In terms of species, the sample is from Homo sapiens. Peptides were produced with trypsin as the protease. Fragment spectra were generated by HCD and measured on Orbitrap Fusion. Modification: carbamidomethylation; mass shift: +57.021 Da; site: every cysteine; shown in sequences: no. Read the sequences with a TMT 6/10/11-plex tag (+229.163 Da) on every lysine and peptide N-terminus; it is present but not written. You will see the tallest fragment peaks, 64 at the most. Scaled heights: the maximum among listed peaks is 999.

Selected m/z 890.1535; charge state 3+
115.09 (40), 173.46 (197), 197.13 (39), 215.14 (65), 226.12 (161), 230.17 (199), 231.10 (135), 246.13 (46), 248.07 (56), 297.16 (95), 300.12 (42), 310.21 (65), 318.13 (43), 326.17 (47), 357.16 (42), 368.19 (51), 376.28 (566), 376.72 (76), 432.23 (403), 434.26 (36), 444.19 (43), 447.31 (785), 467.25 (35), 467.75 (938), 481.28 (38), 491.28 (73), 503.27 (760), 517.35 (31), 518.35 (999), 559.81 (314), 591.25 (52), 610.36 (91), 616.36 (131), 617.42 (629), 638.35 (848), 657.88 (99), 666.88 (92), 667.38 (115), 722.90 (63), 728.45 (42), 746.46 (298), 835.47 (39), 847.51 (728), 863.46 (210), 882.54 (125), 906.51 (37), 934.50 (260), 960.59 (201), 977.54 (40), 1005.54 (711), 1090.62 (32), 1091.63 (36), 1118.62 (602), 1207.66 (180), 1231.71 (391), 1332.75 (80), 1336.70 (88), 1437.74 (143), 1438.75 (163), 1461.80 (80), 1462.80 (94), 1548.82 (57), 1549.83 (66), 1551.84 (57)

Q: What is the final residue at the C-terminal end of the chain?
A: That is lysine (K).

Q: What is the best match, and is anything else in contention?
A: GFGFPQAALITESCITEVAAK
Estimated confidence: 0.99
Runners-up: none in contention

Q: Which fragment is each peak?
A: IT-H2O internal = 197.13, IT internal = 215.14, PQ internal = 226.12, tag ion = 230.17, TE internal = 231.10, SC internal = 248.07, PQA internal = 297.16, TES-H2O internal = 300.12, TES internal = 318.13, PQAA internal = 368.19, y_1 = 376.28, b_2 = 434.26, y_2 = 447.31, PQAAL internal = 481.28, b_3 = 491.28, y_3 = 518.35, a_4 = 610.36, y_4 = 617.42, b_4 = 638.35, y_5-H2O = 728.45, y_5 = 746.46, a_6 = 835.47, y_6 = 847.51, b_6 = 863.46, a_7 = 906.51, b_7 = 934.50, y_7 = 960.59, a_8 = 977.54, b_8 = 1005.54, a_9 = 1090.62, a_9 13C = 1091.63, b_9 = 1118.62, y_9 = 1207.66, b_10 = 1231.71, b_11 = 1332.75, y_10 = 1336.70, y_11 = 1437.74, y_11 13C = 1438.75, b_12 = 1461.80, b_12 13C = 1462.80, b_13 = 1548.82, b_13 13C = 1549.83